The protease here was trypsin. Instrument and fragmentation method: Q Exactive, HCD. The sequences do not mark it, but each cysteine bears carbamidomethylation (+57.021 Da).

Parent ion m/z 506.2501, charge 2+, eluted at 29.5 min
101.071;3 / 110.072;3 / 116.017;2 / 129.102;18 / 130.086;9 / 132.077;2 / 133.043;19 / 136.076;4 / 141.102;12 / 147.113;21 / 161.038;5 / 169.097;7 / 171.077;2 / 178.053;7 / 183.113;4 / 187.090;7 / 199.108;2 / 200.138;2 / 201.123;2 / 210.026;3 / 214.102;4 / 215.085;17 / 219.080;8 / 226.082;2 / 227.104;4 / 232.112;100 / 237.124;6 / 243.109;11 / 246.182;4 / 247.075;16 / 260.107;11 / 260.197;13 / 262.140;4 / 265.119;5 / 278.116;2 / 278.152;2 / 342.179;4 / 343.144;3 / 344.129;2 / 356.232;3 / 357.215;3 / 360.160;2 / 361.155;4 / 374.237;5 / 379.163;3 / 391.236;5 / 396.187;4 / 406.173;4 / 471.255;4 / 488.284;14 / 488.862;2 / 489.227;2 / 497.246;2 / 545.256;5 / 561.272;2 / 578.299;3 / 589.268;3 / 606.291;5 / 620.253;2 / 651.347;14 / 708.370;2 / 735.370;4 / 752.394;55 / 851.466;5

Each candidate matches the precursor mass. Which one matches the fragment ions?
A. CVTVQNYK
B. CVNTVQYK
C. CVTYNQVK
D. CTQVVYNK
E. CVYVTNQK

Final answer: C, CVTYNQVK. Matched b and y ions by option: 6 for A, 4 for B, 9 for C, 2 for D and 4 for E.

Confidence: 99%
Identified fragments: 232.112 a2+ | 752.394 y6+ | 147.113 y1+ | 133.043 a1+ | 129.102 y1-H2O+ | 651.347 y5+ | 488.284 y4+ | 260.107 b2+ | 243.109 NQ internal | 130.086 y1-NH3+ | 237.124 TY-CO internal | 851.466 y7+ | 265.119 TY internal | 374.237 y3+ | 361.155 b3+ | 246.182 y2+ | 735.370 y6-NH3+ | 183.113 VT-H2O internal | 471.255 y4-NH3+ | 136.076 Imm-Y | 406.173 YNQ internal | 342.179 NQV internal | 343.144 b3-H2O+ | 357.215 y3-NH3+ | 356.232 y3-H2O+ | 101.071 Imm-Q | 379.163 TYN internal | 278.116 YN internal | 497.246 p-H2O++ | 620.253 b5-H2O+ | 201.123 VT internal